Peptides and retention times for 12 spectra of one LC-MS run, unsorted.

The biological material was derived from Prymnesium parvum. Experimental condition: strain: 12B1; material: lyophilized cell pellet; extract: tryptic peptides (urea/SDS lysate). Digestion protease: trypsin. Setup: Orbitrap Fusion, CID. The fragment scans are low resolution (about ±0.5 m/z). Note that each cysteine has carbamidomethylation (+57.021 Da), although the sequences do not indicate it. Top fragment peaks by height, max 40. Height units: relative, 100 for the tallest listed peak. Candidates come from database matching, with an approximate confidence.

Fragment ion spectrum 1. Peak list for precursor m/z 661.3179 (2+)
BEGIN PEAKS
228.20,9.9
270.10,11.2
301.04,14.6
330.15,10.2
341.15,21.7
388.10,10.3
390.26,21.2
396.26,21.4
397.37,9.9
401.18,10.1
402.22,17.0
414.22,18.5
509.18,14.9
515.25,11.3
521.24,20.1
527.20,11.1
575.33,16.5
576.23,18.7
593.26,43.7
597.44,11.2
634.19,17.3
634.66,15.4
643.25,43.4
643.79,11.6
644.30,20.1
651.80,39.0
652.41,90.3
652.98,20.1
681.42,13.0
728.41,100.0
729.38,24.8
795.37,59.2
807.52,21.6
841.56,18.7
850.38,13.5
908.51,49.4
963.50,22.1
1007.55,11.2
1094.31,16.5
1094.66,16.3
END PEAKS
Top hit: INSVLNCMSQR
How sure: confident
Next best: none
Ion assignments: b2 = 228.20, y5^2 = 341.15, y3 = 390.26, b4-18 = 396.26, b4 = 414.22, y4 = 521.24, b5 = 527.20, prec-18^2 = 652.41, y5 = 681.42, y6 = 795.37, y7 = 908.51, y8 = 1007.55, y9 = 1094.31
Retention time: 63.0 min

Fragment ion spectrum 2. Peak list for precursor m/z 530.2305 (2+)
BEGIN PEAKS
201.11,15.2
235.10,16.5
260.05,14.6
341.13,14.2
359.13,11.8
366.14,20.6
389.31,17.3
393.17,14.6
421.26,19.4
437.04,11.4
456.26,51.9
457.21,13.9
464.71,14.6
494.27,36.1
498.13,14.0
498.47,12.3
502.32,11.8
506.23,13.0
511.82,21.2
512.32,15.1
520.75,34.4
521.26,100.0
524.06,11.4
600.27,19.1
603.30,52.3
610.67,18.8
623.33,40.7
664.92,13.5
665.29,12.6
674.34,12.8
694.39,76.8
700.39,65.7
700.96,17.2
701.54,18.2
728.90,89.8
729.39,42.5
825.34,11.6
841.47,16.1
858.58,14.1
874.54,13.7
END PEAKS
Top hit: MSM[+15.9949]AETFAR
How sure: fairly confident
Next best: M[+15.9949]SMAETFAR, doubtful
Ion assignments for the leading candidate: b2-18 = 201.11, b3 = 366.14, y3 = 393.17, y7^2 = 421.26, b4 = 437.04, y8^2 = 464.71, y4 = 494.27, prec-18^2 = 521.26, y5 = 623.33, y6 = 694.39, y7 = 841.47
Retention time: 62.4 min

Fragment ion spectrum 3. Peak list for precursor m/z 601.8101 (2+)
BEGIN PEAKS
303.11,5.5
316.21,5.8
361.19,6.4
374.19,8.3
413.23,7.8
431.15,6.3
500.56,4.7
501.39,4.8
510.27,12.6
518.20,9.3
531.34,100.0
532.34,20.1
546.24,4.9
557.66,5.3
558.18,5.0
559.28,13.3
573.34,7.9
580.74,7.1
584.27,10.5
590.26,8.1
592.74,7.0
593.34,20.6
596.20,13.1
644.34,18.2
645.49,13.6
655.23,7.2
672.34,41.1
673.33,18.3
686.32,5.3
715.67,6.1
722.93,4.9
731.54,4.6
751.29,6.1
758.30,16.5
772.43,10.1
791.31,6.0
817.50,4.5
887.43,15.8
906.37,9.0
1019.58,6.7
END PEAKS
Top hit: MALDQIPTTGR
How sure: confident
Next best: none
Ion assignments: b4-18 = 413.23, b4 = 431.15, y5 = 531.34, y5 13C = 532.34, b5 = 559.28, prec-18^2 = 592.74, y6 = 644.34, b6-17 = 655.23, b6 = 672.34, b6 13C = 673.33, b7-18 = 751.29, y7 = 772.43, y8 = 887.43
Retention time: 68.0 min

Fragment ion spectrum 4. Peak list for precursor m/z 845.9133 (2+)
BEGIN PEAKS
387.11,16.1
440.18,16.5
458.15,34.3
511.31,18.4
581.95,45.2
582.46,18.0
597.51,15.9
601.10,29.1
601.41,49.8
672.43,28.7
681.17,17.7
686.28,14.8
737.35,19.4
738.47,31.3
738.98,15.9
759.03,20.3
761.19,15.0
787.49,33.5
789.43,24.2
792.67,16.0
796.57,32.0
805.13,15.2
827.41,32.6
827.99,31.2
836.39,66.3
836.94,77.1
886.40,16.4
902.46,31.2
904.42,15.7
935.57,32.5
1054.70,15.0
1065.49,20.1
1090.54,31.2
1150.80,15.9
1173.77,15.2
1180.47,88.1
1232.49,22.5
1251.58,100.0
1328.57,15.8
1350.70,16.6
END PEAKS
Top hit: VGLAVADYDDAPSLER
How sure: confident
Next best: none
Ion assignments: b5 = 440.18, b6 = 511.31, y5 = 601.41, y6 = 672.43, y14-18^2 = 759.03, y7 = 787.49, b8 = 789.43, y15^2 = 796.57, prec-18^2 = 836.94, b9-18 = 886.40, y8 = 902.46, b9 = 904.42, y9 = 1065.49, b11 = 1090.54, y10 = 1180.47, y11 = 1251.58, y12 = 1350.70
Retention time: 85.7 min

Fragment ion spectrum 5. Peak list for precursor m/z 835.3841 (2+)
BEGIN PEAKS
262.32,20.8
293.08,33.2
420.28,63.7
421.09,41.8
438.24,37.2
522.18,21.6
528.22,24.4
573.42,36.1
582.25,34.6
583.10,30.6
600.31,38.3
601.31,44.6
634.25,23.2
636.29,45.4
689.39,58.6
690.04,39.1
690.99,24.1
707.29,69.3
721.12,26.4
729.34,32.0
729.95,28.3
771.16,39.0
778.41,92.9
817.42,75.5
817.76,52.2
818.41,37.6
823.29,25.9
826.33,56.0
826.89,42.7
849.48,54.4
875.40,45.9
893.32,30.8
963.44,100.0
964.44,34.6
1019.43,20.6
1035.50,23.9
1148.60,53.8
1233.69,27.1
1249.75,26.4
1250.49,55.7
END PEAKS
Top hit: YEQTNANAGSTLSADK
How sure: confident
Next best: none
Ion assignments: y2 = 262.32, b2 = 293.08, y4 = 420.28, b4 = 522.18, y6 = 634.25, b5 = 636.29, y14^2 = 689.39, b6 = 707.29, y8 = 778.41, prec-18^2 = 826.33, y9 = 849.48, b8-17 = 875.40, y10 = 963.44, y10 13C = 964.44, b10-17 = 1019.43, y12 = 1148.60, b12-17 = 1233.69, y13 = 1249.75, b12 = 1250.49
Retention time: 36.3 min

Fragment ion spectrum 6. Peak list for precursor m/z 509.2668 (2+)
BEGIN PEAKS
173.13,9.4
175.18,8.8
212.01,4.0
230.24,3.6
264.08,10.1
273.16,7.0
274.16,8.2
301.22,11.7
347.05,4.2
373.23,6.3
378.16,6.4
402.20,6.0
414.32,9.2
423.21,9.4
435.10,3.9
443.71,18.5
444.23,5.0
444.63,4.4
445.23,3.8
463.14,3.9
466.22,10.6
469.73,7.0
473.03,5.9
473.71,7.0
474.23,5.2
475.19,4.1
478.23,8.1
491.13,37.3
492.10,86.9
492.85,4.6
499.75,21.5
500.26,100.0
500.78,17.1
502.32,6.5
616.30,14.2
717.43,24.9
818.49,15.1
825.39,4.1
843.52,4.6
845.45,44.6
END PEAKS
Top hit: ATGATNEVVR
How sure: confident
Next best: none
Ion assignments: b2 = 173.13, y1 = 175.18, b3-18 = 212.01, b3 = 230.24, a4 = 273.16, y2 = 274.16, b4 = 301.22, y3 = 373.23, b5 = 402.20, y8-18^2 = 414.32, y8^2 = 423.21, y9^2 = 473.71, prec-18^2 = 500.26, y4 = 502.32, y5 = 616.30, y6 = 717.43, b9-18 = 825.39, b9 = 843.52, y8 = 845.45
Retention time: 19.4 min

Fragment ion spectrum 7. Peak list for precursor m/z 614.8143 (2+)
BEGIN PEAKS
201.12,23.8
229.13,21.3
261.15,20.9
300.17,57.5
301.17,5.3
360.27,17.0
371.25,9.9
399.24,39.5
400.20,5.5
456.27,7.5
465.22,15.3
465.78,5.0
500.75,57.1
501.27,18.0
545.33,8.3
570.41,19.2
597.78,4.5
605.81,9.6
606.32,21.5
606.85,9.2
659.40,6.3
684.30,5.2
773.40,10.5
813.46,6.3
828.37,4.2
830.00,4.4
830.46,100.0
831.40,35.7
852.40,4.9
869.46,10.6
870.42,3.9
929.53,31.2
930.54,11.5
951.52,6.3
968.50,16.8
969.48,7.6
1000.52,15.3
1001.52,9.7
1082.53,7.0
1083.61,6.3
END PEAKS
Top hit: DIAVGNNGQVNK
How sure: confident
Next best: none
Ion assignments: a2 = 201.12, b2 = 229.13, y2 = 261.15, b3 = 300.17, y3 = 360.27, a4 = 371.25, b4 = 399.24, b4 13C = 400.20, b5 = 456.27, y9^2 = 465.22, y10^2 = 500.75, y5 = 545.33, b6 = 570.41, prec-18^2 = 605.81, y6 = 659.40, b7 = 684.30, y7 = 773.40, y8-17 = 813.46, y8 = 830.46, y8 13C = 831.40, b9-17 = 852.40, b9 = 869.46, b9 13C = 870.42, y9 = 929.53, y9 13C = 930.54, b10-17 = 951.52, b10 = 968.50, b10 13C = 969.48, y10 = 1000.52, y10 13C = 1001.52, b11 = 1082.53
Retention time: 32.4 min

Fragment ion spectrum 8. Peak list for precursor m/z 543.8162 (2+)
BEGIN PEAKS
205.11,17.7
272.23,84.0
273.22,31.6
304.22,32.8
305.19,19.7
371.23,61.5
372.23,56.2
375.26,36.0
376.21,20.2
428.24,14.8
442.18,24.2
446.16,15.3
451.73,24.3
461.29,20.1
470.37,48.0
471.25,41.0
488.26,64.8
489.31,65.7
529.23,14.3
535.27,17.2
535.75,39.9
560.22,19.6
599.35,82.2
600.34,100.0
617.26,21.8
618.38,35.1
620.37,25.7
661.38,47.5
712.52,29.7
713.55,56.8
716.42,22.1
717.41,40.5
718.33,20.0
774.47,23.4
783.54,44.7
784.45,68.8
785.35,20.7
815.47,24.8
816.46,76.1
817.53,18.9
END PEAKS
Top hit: FGVALEVVPR
How sure: confident
Next best: none
Ion assignments: b2 = 205.11, y2 = 272.23, b3 = 304.22, y3 = 371.23, b4 = 375.26, y9-18^2 = 461.29, y4 = 470.37, b5 = 488.26, y5 = 599.35, b6 = 617.26, y6 = 712.52, b7 = 716.42, y7 = 783.54, b8 = 815.47
Retention time: 85.8 min

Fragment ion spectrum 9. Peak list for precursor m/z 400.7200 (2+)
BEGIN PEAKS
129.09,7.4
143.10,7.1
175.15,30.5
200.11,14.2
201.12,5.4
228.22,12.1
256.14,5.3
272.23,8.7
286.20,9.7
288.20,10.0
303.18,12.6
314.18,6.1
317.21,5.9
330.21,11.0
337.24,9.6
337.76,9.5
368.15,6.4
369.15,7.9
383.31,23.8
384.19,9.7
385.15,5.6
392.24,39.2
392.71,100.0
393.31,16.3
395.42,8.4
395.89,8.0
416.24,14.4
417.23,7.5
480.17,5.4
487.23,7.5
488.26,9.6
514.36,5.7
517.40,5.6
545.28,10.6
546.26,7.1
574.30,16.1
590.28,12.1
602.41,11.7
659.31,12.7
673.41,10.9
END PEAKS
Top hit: GAANAQLR
How sure: confident
Next best: none
Ion assignments: b2 = 129.09, y1 = 175.15, b3 = 200.11, y2 = 288.20, b4 = 314.18, b5-17 = 368.15, prec-17^2 = 392.71, y3 = 416.24, y4 = 487.23
Retention time: 11.2 min

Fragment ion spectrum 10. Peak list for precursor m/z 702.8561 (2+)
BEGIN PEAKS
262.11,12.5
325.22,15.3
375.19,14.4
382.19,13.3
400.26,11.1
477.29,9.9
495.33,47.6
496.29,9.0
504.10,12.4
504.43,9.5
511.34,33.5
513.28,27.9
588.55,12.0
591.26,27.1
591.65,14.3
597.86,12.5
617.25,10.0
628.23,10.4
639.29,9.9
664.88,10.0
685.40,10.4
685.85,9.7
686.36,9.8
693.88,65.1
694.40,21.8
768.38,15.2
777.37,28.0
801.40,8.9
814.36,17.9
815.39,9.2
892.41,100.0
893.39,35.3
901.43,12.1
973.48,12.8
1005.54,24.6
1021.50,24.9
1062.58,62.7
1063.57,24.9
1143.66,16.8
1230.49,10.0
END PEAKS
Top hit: GATLGIDWSELSR
How sure: confident
Next best: none
Ion assignments: y2 = 262.11, b4-18 = 325.22, y3 = 375.19, b5-18 = 382.19, b5 = 400.26, b6-18 = 495.33, b6-18 13C = 496.29, b6 = 513.28, y10^2 = 588.55, y5 = 591.26, b7 = 628.23, y11^2 = 639.29, prec-18^2 = 693.88, y6 = 777.37, b8 = 814.36, b8 13C = 815.39, y7 = 892.41, y7 13C = 893.39, b9 = 901.43, y8 = 1005.54, y9 = 1062.58, y9 13C = 1063.57, b11 = 1143.66, b12 = 1230.49
Retention time: 102.1 min

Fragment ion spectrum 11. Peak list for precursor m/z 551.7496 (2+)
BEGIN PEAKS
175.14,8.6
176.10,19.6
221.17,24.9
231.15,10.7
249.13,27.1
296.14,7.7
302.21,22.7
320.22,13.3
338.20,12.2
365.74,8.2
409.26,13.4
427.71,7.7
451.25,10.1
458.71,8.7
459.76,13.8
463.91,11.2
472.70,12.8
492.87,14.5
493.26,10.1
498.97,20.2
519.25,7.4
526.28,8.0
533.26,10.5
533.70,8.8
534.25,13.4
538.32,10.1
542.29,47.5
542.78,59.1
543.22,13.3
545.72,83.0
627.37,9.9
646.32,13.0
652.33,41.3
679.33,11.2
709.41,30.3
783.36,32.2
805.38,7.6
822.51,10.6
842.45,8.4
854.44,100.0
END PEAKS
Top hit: FTAMNEAYR
How sure: confident
Next best: none
Ion assignments: y1 = 175.14, a2 = 221.17, b2-18 = 231.15, b2 = 249.13, b3-18 = 302.21, b3 = 320.22, y2 = 338.20, y3 = 409.26, y7^2 = 427.71, b4 = 451.25, y4 = 538.32, prec-18^2 = 542.78, y5 = 652.33, y6 = 783.36, y7 = 854.44
Retention time: 51.1 min

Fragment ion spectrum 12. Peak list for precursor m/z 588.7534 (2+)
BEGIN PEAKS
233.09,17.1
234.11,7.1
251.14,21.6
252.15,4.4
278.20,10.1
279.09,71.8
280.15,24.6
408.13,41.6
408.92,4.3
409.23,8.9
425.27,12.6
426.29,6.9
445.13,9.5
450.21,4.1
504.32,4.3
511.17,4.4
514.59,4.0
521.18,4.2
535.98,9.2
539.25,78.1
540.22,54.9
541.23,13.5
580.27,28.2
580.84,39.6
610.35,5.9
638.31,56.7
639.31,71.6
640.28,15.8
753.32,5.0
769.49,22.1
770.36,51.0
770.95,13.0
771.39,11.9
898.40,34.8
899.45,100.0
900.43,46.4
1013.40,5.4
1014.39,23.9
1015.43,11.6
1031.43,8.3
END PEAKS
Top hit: YDEMVNFMK
How sure: confident
Next best: none
Ion assignments: a2 = 251.14, y2 = 278.20, b2 = 279.09, b3 = 408.13, y3 = 425.27, a4 = 511.17, b4-18 = 521.18, y4 or b4 = 539.25, a5 = 610.35, y5 or b5 = 638.31, y6 = 769.49, y7 = 898.40, b7 = 899.45, b7 13C = 900.43
Retention time: 83.1 min